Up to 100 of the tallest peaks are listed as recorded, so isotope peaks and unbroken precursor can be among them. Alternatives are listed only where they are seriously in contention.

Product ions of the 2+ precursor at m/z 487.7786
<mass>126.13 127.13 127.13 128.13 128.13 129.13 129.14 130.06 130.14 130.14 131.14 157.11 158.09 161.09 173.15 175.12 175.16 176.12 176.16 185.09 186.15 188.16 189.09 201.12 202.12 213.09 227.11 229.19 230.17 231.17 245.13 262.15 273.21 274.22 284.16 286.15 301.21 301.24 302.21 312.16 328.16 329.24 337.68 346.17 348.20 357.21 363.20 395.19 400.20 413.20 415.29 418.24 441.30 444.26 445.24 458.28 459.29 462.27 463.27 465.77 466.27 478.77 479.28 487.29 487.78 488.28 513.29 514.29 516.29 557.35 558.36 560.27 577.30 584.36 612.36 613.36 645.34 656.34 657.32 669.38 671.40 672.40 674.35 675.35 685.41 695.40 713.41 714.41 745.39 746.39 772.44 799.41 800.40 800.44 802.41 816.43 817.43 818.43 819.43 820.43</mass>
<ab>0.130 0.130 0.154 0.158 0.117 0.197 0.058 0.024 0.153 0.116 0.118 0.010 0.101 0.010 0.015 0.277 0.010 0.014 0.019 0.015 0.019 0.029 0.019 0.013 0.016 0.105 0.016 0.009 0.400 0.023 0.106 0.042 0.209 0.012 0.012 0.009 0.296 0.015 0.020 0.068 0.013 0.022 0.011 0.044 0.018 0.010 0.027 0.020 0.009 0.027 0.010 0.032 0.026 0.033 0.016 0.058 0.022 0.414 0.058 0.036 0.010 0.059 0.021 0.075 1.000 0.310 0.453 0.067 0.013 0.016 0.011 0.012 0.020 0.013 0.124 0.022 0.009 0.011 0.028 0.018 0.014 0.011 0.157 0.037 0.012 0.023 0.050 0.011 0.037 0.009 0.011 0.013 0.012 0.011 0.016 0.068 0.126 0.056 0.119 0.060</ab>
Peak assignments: 175.12 [y1 +R], 262.15 [y2 +S], 363.20 [y3 +T], 462.27 [y4 +V], 577.30 [y5 +D], 674.35 [y6 +P], 337.68 [y6++], 301.21 [b1 +(+229.16)-A], 513.29 [b3 +PD], 612.36 [b4 +V], 713.41 [b5 +T], 800.44 [b6 +S], 157.11 [y1-H2O], 158.09 [y1-NH3], 245.13 [y2-NH3], 346.17 [y3-NH3], 444.26 [y4-H2O], 445.24 [y4-NH3], 560.27 [y5-NH3], 656.34 [y6-H2O], 657.32 [y6-NH3], 695.40 [b5-H2O], 273.21 [a1], 584.36 [a4], 685.41 [a5], 772.44 [a6], 478.77 [prec-H2O++], 487.78 [prec++], 161.09 [int TS-CO], 185.09 [int PD-CO], 189.09 [int TS], 201.12 [int VT], 213.09 [int PD], 312.16 [int PDV], 413.20 [int PDVT], 230.17 [intact tag], 126.13 [reporter], 127.13 [reporter], 127.13 [reporter], 128.13 [reporter], 128.13 [reporter], 129.13 [reporter], 129.14 [reporter], 130.14 [reporter], 130.14 [reporter], 131.14 [reporter], 176.12 [y1 isotope], 231.17 [intact tag isotope], 274.22 [a1 isotope], 302.21 [b1 isotope], 463.27 [y4 isotope], 479.28 [prec-H2O++ isotope], 488.28 [prec++ isotope], 514.29 [b3 isotope], 613.36 [b4 isotope], 675.35 [y6 isotope], 714.41 [b5 isotope]
Candidate sequences:
1. (+229.16)-APDVTSR (secure)
Molecular formula: C38[13C]4H72N11[15N]O14
Theoretical neutral mass: 973.5395 Da
Backbone bonds with an ion: 6 of 6
Protein's organism: Drosophila melanogaster
Observed mass: 973.543 Da
Order not fixed by the main ion series: none

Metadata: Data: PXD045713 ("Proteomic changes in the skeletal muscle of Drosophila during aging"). The origin of the sample is Drosophila melanogaster. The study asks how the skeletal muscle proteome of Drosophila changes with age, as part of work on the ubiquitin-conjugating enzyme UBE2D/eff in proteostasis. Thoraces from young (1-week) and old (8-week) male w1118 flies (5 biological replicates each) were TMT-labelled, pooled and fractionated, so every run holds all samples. The sample: run type: fraction series; strain: w1118; material: thorax (skeletal muscle), male; mixed conditions: age 1 week and 8 weeks; fraction: 7. Digestion protease: trypsin. Acquired on Orbitrap Fusion with HCD.